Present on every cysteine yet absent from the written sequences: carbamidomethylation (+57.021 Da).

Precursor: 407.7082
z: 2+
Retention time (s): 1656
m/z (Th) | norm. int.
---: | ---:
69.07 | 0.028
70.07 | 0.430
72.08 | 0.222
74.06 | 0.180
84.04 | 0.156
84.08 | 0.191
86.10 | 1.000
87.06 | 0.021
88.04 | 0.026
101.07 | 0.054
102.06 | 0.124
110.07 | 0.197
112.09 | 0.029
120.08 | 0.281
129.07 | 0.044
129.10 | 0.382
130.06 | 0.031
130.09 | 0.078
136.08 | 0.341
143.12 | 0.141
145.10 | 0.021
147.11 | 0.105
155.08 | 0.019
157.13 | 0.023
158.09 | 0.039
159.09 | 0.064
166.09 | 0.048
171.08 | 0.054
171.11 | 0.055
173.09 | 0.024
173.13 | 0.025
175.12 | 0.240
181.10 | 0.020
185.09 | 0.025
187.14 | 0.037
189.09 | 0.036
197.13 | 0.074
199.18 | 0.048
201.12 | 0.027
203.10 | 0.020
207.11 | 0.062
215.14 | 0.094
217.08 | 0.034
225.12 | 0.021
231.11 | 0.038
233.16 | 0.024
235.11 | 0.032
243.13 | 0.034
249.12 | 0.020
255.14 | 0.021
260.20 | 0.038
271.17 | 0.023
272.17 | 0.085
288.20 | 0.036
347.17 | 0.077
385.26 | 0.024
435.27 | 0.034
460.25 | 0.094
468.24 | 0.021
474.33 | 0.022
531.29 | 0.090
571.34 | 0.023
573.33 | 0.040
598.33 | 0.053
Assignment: QPELGDR [likely, 75%]; something unlisted [long shot, 25%]
Fragment matches: y1 = 175.12, y3 = 347.17, y4 = 460.25, b4 = 468.24, y1-NH3 = 158.09, a1 = 101.07, immonium P = 70.07, immonium E-H2O = 84.04, immonium L/I = 86.10, immonium D = 88.04, immonium E = 102.06, immonium R-NH3 = 112.09

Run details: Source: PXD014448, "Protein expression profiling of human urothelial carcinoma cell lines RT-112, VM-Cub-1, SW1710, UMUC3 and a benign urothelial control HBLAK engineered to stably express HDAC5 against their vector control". Sample species: Homo sapiens. Protease for the digest: trypsin. Instrument: Q Exactive; fragmentation: HCD.